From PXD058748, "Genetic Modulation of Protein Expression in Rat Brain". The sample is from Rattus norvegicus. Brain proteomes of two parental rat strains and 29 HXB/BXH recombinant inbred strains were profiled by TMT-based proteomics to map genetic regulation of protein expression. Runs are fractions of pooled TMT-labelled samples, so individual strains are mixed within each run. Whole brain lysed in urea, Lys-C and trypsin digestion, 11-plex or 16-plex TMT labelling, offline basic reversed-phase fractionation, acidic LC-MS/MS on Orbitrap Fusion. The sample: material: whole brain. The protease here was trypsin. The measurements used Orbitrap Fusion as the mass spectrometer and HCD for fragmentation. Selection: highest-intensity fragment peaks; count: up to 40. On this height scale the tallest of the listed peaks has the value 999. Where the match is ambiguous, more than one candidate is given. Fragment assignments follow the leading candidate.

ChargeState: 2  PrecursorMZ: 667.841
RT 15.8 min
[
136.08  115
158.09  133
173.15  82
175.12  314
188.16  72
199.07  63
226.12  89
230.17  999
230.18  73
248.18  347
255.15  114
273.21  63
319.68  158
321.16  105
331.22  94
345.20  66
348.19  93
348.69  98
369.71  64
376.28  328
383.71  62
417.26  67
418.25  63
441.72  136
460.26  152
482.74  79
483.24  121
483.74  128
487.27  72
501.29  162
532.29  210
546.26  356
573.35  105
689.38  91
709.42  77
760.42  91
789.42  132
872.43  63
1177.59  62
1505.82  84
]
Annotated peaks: 175.12 (y1), 546.26 (y5), 331.22 (b1), 460.26 (b2), 573.35 (b3), 789.42 (b5), 158.09 (y1-NH3), 230.17 (whole tag)
Potential peptides:
* (+229.16)-TELTDANGER - 98%
Mods: a TMT 6/10/11-plex tag on the N-terminus
Formula: C51[13C]4H92N15[15N]O22
Monoisotopic mass: 1333.6677 Da
Share of listed intensity explained: 40%
Bond coverage: 5 of 9
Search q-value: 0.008
Organism: Rattus norvegicus
Precursor neutral mass: 1333.667 Da